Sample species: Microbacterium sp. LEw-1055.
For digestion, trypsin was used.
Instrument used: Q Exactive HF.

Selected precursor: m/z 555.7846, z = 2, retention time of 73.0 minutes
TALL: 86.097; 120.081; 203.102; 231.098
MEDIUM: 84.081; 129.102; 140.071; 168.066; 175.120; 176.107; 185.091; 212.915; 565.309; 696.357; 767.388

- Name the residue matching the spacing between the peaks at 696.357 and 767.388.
  The peaks are 71.031 apart, matching alanine (A) with residue mass 71.037.

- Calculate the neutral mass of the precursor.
  Neutral mass = 2 × (m/z − 1.00728) = 1109.555 Da.

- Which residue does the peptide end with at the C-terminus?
  Arginine (R).

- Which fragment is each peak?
  175.120 y(1), 565.309 y(5), 696.357 y(6), 767.388 y(7), 231.098 b(2), 203.102 a(2), 86.097 L/I immonium, 120.081 F immonium

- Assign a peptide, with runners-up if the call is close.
  1. TELAMSVFGR, 99%